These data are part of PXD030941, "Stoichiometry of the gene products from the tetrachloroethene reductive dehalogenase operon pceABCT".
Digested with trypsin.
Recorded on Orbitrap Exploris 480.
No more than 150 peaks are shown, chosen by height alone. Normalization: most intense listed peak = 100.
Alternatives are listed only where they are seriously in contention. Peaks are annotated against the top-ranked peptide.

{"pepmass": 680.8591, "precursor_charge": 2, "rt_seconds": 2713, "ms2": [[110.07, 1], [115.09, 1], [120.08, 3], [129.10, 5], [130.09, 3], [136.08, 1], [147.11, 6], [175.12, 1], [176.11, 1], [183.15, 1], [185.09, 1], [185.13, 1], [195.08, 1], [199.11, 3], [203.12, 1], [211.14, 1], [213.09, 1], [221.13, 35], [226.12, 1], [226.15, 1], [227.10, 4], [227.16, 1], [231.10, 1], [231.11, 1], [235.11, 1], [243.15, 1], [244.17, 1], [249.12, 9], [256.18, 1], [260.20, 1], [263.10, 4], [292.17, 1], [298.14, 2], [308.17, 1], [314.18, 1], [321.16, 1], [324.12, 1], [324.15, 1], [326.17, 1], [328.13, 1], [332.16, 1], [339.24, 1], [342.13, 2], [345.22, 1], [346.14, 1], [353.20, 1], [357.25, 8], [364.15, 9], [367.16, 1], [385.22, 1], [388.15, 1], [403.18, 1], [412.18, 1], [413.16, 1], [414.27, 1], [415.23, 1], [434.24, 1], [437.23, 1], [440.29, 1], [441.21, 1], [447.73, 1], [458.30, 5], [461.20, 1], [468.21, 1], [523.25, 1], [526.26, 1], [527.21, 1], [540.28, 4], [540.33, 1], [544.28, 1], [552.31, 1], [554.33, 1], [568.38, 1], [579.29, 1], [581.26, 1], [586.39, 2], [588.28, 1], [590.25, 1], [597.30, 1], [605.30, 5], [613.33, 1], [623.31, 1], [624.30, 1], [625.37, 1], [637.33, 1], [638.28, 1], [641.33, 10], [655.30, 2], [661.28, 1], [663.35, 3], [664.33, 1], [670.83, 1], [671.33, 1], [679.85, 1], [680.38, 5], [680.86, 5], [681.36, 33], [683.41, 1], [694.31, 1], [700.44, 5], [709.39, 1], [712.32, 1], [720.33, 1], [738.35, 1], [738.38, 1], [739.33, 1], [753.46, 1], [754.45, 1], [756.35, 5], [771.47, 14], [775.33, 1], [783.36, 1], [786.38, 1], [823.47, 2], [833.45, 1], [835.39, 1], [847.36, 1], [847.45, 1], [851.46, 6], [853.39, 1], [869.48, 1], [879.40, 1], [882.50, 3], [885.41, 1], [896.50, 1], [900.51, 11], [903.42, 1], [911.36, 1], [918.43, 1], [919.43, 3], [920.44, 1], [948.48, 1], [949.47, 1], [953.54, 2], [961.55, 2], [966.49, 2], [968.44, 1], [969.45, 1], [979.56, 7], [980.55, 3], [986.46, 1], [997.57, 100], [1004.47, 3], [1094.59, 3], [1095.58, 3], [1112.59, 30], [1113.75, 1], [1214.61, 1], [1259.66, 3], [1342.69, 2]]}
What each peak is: 120.08 [imm(F)], 129.10 [y1-H2O], 130.09 [y1-NH3], 147.11 [y1], 183.15 [PI-CO internal], 185.09 [DP-CO internal], 199.11 [TP internal], 211.14 [PI internal], 213.09 [DP internal], 221.13 [a2], 227.10 [PE internal], 231.11 [b2-H2O], 235.11 [FD-CO internal], 243.15 [NK internal], 249.12 [b2], 260.20 [y2], 263.10 [FD internal], 298.14 [PEA internal], 314.18 [ANK internal], 324.12 [DPE-H2O internal], 339.24 [y3-H2O], 342.13 [DPE internal], 346.14 [b3-H2O], 357.25 [y3], 364.15 [b3], 412.18 [PEAN internal], 413.16 [DPEA internal], 415.23 [ANKT internal], 440.29 [y4-H2O], 458.30 [y4], 461.20 [b4], 540.28 [PEANK internal], 568.38 [y5-H2O], 586.39 [y5], 590.25 [b5], 641.33 [PEANKT internal], 661.28 [b6], 680.86 [precursor^2+], 683.41 [y6-NH3], 700.44 [y6], 753.46 [y7-H2O], 771.47 [y7], 775.33 [b7], 882.50 [y8-H2O], 885.41 [b8-H2O], 900.51 [y8], 903.42 [b8], 979.56 [y9-H2O], 986.46 [b9-H2O], 997.57 [y9], 1004.47 [b9], 1094.59 [y10-H2O], 1112.59 [y10], 1214.61 [b11], 1259.66 [y11]
Possible identities:
#1 TFDPEANKTPIK, 99%
Modified residues: none | Elemental formula: C61H97N15O20 | Theoretical neutral mass: 1359.7034 Da | Cleavages seen: 11 of 11 | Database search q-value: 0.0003